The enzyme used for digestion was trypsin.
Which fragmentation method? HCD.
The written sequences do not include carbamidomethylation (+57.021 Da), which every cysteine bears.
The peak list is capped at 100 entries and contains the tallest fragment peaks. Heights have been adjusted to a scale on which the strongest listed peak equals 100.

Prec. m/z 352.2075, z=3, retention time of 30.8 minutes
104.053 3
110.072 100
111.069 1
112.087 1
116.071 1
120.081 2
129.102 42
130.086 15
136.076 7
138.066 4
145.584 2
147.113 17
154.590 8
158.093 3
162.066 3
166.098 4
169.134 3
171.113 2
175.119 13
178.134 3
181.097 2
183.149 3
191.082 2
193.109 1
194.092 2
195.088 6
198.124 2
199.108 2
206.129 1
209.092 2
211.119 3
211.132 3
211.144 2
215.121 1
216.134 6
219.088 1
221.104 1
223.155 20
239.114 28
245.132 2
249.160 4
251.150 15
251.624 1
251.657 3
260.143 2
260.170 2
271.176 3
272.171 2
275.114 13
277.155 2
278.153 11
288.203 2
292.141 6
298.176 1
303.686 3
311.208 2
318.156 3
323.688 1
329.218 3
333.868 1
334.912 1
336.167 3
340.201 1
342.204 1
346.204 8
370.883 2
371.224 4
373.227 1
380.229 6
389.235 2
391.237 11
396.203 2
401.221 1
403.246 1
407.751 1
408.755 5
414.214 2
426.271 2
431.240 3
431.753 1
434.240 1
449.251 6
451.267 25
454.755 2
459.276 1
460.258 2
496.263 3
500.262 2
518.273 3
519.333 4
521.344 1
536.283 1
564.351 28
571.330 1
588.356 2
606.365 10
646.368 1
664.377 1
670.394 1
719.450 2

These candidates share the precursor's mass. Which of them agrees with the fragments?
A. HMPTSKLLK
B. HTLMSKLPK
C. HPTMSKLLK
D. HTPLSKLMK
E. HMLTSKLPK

The answer is D. Ion matches (b and y): 3 for A, 5 for B, 5 for C, 17 for D and 3 for E.

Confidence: 99%
Peak identities:
104.053,Imm-M
110.072,Imm-H
129.102,y1-H2O
130.086,y1-NH3
147.113,y1
171.113,int. TP-CO
181.097,int. TP-H2O
183.149,int. PL-CO
198.124,int. SK-H2O
199.108,int. TP
211.119,a2
211.144,int. PL
216.134,int. SK
221.104,b2-H2O
239.114,b2
245.132,int. LM
251.657,y4-NH3(2+)
260.143,y2-H2O
260.170,y4(2+)
278.153,y2
298.176,int. PLS
303.686,y5(2+)
311.208,int. LSK-H2O
318.156,b3-H2O
323.688,b6-H2O(2+)
329.218,int. LSK
336.167,b3
346.204,prec-H2O(3+)
373.227,y3-H2O
380.229,b7-H2O(2+)
389.235,b7(2+)
391.237,y3
408.755,y7(2+)
426.271,int. PLSK
431.240,b4-H2O
449.251,b4
454.755,b8(2+)
459.276,y8(2+)
460.258,int. SKLM
518.273,b5-H2O
519.333,y4
536.283,b5
588.356,y5-H2O
606.365,y5
646.368,b6-H2O
664.377,b6
670.394,int. PLSKLM
719.450,y6